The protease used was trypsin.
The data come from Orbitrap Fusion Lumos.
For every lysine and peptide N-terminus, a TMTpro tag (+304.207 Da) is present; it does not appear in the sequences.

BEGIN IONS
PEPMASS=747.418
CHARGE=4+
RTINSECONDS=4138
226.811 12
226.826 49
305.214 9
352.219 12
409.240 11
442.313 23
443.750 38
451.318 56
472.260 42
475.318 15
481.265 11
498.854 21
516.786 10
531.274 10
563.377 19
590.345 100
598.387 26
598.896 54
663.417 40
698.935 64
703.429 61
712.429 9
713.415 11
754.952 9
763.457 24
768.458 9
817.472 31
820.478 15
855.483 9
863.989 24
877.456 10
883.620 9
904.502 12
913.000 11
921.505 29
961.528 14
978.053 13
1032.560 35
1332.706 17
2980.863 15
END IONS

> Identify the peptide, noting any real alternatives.
GLDINSGALDSNEAEAEIKK
Chance of being right: 0.99

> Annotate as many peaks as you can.
* 451.318 = y1
* 883.620 = y2
* 442.313 = y2^2
* 498.854 = y3^2
* 563.377 = y4^2
* 598.896 = y5^2
* 663.417 = y6^2
* 698.935 = y7^2
* 763.457 = y8^2
* 820.478 = y9^2
* 863.989 = y10^2
* 921.505 = y11^2
* 978.053 = y12^2
* 475.318 = b2
* 590.345 = b3
* 703.429 = b4
* 817.472 = b5
* 904.502 = b6
* 961.528 = b7
* 1032.560 = b8
* 855.483 = y10-NH3^2
* 913.000 = y11-NH3^2
* 305.214 = whole tag